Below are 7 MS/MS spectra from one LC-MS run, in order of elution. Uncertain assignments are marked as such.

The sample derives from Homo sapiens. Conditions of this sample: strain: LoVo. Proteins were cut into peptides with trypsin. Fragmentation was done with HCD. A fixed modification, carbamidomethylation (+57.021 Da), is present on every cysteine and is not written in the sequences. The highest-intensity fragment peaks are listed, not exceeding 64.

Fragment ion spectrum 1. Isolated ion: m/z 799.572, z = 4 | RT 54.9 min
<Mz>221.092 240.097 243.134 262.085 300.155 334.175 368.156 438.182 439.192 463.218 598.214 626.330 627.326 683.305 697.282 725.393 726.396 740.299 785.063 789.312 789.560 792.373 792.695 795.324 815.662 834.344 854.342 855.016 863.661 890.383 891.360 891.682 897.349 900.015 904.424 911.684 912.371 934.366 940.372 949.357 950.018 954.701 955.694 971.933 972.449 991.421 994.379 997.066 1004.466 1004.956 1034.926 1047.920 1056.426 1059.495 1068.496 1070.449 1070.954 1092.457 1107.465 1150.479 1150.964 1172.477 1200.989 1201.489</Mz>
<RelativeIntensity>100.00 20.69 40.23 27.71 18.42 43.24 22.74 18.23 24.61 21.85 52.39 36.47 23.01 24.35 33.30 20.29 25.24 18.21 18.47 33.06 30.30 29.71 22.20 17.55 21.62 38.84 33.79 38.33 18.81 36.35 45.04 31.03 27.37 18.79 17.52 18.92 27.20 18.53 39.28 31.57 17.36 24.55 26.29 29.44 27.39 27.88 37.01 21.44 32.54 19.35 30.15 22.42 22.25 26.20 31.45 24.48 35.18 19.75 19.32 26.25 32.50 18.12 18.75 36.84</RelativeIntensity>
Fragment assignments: 598.214: y4; 940.372: y23^3+; 834.344: y6; 994.379: y7; 1201.489: y20^2+ isotope; 890.383: y14^2+; 1070.954: y18^2+ isotope; 854.342: y21^3+; 697.282: y5; 789.312: y12-17^2+; 1034.926: y17^2+; 991.421: y16^2+; 897.349: y22^3+; 1150.479: y19^2+; 1070.449: y18^2+; 997.066: y25^3+; 1092.457: b19-18^2+; 1107.465: y8; 1200.989: y20^2+; 300.155: internal-GLE; 438.182: y3; 1172.477: b20-18^2+; 795.324: precursor-17^4+
Interpretation: [Carbamyl]-YGLEECTCASSDGKDDKELCHVCCMK
Probability: 99%
Formula: C125H199N37O49S6 | Monoisotopic mass: 3194.2542 Da | Backbone bonds with an ion: 16 of 25 | Neutral mass: 3194.259 Da

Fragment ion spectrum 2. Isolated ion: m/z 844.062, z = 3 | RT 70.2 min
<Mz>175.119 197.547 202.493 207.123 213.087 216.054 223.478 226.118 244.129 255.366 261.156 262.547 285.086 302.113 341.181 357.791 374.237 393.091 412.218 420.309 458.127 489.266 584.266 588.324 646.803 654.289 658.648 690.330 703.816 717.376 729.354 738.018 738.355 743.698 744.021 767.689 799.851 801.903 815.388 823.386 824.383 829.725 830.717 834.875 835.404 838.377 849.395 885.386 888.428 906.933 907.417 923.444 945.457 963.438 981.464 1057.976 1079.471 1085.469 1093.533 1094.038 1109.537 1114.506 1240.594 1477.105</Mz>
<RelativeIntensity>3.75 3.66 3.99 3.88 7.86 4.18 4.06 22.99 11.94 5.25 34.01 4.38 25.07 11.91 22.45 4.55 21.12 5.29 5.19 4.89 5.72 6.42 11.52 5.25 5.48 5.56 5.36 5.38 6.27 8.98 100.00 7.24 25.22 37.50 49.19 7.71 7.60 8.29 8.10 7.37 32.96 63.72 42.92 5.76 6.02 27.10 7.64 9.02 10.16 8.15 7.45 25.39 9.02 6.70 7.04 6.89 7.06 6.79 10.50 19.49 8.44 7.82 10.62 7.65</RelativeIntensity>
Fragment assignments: 729.354: y19^3+; 261.156: y2; 838.377: precursor-17^3+; 923.444: y16^2+; 341.181: internal-PDK; 374.237: y3; 1094.038: y19^2+ isotope; 244.129: y2-17; 584.266: internal-PDKAGD; 1240.594: y10; 1093.533: y19^2+; 717.376: y6; 1109.537: y9; 801.903: y13^2+; 489.266: y4; 412.218: internal-PDKA
Interpretation: [Carbamyl]-WDPDKAGDKPHMQTYEVDLNK
Probability: 99%
Formula: C110H164N30O37S | Monoisotopic mass: 2529.1594 Da | Backbone bonds with an ion: 9 of 20 | Neutral mass: 2529.164 Da

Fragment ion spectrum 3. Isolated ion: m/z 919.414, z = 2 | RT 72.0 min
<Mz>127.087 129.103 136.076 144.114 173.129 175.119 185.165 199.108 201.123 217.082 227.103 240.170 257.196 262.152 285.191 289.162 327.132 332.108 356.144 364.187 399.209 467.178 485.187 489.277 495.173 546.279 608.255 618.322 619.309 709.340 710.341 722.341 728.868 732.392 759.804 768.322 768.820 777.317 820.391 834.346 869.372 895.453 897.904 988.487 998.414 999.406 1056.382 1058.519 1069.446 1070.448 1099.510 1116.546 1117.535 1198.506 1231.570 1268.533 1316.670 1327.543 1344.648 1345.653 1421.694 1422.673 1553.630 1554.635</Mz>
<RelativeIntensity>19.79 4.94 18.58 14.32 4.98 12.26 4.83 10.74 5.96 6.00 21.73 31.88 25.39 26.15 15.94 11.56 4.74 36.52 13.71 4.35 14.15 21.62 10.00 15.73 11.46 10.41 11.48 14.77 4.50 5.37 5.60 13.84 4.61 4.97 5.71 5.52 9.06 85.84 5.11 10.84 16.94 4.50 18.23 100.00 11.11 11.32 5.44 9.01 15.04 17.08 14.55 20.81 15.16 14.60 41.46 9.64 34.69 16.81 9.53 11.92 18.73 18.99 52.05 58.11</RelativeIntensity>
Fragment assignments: 777.317: y12^2+; 1554.635: y12 isotope; 1553.630: y12; 262.152: y2; 257.196: a2; 136.076: immonium Y; 1070.448: y8 isotope; 869.372: y6; 1327.543: y10; 285.191: b2; 1069.446: y8; 1198.506: y9; 144.114: a1; 399.209: y3; 356.144: internal-PEE; 175.119: y1; 998.414: y7; 546.279: y4; 485.187: internal-PEEE; 768.820: y12-18^2+ isotope; 768.322: y12-18^2+; 709.340: y5
Interpretation: [Carbamyl]-KLPEEEAECYFHSR
Probability: 99%
Formula: C79H116N22O27S | Monoisotopic mass: 1836.8101 Da | Backbone bonds with an ion: 11 of 13 | Neutral mass: 1836.813 Da

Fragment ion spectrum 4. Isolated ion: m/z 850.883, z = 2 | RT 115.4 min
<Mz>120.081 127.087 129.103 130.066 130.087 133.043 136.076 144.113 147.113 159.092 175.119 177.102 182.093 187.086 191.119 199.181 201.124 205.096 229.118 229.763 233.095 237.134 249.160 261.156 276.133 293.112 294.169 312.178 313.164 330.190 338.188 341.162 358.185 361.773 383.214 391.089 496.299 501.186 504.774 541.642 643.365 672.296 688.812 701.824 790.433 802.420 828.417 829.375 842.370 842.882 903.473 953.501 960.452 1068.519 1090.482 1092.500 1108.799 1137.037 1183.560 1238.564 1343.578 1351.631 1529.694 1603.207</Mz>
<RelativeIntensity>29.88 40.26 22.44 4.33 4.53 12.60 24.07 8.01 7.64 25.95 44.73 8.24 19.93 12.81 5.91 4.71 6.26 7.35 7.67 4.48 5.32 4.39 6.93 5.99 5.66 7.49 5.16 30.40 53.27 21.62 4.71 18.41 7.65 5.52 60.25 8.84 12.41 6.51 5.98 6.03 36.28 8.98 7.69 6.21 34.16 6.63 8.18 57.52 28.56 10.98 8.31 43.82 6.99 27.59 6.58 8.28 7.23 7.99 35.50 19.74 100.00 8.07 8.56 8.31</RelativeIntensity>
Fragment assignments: 1343.578: y10; 383.214: y3; 175.119: y1; 953.501: y7; 643.365: y5; 1183.560: y9; 790.433: y6; 312.178: y2; 120.081: immonium F; 842.370: precursor-17^2+; 1068.519: y8; 159.092: immonium W; 136.076: immonium Y; 330.190: a2; 341.162: b2-17; 133.043: immonium C(cam); 496.299: y4; 672.296: y10^2+; 391.089: internal-CDD; 144.113: a1; 358.185: b2; 501.186: b3-17; 294.169: y2-18
Interpretation: [Carbamyl]-KWCDDYFFIAHR
Probability: 99%
Formula: C79H105N21O20S | Monoisotopic mass: 1699.7565 Da | Backbone bonds with an ion: 10 of 11 | Neutral mass: 1699.751 Da

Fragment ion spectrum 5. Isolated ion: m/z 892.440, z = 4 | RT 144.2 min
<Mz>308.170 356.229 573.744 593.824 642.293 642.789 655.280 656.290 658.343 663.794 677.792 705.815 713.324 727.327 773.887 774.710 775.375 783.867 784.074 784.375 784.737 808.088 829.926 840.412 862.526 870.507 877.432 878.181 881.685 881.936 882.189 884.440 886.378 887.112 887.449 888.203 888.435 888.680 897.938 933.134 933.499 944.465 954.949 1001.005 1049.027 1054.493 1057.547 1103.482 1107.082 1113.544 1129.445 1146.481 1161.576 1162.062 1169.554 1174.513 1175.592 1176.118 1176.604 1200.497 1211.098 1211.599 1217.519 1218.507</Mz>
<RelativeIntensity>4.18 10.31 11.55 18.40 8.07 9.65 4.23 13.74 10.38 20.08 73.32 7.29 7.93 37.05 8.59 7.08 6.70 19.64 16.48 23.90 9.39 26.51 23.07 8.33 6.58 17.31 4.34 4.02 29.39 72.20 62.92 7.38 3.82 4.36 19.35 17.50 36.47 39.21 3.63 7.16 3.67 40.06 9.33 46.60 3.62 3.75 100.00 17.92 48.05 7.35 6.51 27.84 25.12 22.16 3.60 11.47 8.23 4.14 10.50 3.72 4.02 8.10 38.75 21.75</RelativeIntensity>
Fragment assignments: 1057.547: y18^2+; 677.792: b11^2+; 1107.082: y19^2+; 1001.005: y17^2+; 944.465: y16^2+; 1217.519: b10; 727.327: b12^2+; 888.435: b15-18^2+; 1146.481: b9; 784.375: b13^2+ isotope; 829.926: y14^2+; 783.867: b13^2+; 887.449: y15^2+; 593.824: y10^2+; 870.507: y8; 784.074: y20^3+; 573.744: b9^2+; 658.343: y11^2+; 954.949: b16^2+; 840.412: b14^2+; 1113.544: y28^3+; 1129.445: b9-17; 308.170: internal-AHV; 886.378: b7-17; 1200.497: b10-17; 1049.027: y18-17^2+
Interpretation: [Carbamyl]-KGEREEMQDAHVILNDITEECRPPSSLITR
Probability: 90%
Formula: C147H244N46O53S2 | Monoisotopic mass: 3565.7253 Da | Backbone bonds with an ion: 12 of 29 | Neutral mass: 3565.731 Da

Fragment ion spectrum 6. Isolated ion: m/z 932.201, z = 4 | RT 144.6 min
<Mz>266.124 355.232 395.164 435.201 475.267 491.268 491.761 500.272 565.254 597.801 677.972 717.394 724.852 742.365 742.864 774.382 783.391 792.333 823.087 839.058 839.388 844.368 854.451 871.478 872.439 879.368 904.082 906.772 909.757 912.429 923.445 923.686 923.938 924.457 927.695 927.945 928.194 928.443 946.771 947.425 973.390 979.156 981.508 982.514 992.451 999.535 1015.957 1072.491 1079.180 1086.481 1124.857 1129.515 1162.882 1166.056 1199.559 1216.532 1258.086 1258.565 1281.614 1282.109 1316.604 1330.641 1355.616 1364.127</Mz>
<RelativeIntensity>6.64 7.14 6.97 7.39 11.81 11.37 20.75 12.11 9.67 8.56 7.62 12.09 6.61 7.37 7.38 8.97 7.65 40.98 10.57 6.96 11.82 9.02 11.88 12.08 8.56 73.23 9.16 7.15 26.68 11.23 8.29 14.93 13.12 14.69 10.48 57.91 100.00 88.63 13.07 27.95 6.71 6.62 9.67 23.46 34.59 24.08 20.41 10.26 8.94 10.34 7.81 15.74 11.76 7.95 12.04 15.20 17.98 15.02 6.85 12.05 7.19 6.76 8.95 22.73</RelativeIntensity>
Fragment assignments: 928.194: precursor-17^4+ isotope; 928.443: precursor-17^4+ 2nd isotope; 879.368: y7; 927.945: precursor-17^4+; 792.333: y6; 992.451: y8; 947.425: y16^2+; 909.757: y25^3+; 999.535: b8; 982.514: b8-17; 1364.127: y25^2+; 491.761: b8-17^2+; 1015.957: y17^2+; 1258.086: y23^2+; 1129.515: y9; 1216.532: y10; 500.272: b8^2+; 717.394: b6-17; 871.478: b7; 854.451: b7-17; 839.388: y23^3+ isotope; 475.267: b4-17; 491.268: b8-18^2+; 927.695: precursor-18^4+; 1072.491: y18^2+; 565.254: y9^2+; 1355.616: y25-17^2+; 597.801: b10-17^2+; 783.391: b15-17^2+; 435.201: y3; 742.864: b14^2+ isotope; 742.365: b14^2+; 355.232: b3; 395.164: internal-EHQ; 839.058: y23^3+; 266.124: internal-HQ
Interpretation: QLIHIEHQPN[Deamidated]GGASVIHAYSNELSHLSPMEMER
Probability: 90%
Formula: C160H249N47O52S2 | Monoisotopic mass: 3724.7726 Da | Backbone bonds with an ion: 14 of 32 | Neutral mass: 3724.775 Da

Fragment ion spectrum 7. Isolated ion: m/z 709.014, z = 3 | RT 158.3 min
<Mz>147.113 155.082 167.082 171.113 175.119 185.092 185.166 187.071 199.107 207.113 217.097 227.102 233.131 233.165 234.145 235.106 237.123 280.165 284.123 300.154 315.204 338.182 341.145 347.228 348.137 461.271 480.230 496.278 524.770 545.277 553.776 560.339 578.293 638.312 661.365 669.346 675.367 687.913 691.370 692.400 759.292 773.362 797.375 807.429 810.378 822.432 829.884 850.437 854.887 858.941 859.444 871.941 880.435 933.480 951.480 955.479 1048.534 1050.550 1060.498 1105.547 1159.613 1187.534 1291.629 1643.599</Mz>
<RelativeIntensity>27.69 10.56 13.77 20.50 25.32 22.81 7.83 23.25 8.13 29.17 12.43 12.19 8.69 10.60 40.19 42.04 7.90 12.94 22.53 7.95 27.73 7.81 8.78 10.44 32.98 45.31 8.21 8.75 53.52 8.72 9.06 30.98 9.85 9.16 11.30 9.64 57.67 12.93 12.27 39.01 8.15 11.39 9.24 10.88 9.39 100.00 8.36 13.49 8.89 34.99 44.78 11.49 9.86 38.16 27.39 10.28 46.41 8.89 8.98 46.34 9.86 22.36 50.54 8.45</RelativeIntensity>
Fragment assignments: 822.432: y7; 675.367: y6; 524.770: y9^2+; 1291.629: y12; 1048.534: y9; 1105.547: y10; 461.271: y4; 235.106: b2; 234.145: y2; 933.480: y8-18; 348.137: b3-18; 560.339: y5; 207.113: a2; 147.113: y1; 951.480: y8; 187.071: internal-GE; 185.092: internal-PS; 284.123: internal-EGP; 167.082: internal-PS-18; 217.097: b2-18; 227.102: internal-PE; 871.941: y16-17^2+; 155.082: internal-GP; 347.228: y3; 880.435: y16^2+; 341.145: internal-GEGP; 199.107: internal-PE-28; 338.182: y6^2+
Interpretation: FSMPSLK[Carbamyl]GEGPEFDVNLSK
Probability: 50%
Also possible: [Carbamyl]-FSMPSLKGEGPEFDVNLSK 50%
The doubt is over which residue is modified.
Neutral mass: 2124.020 Da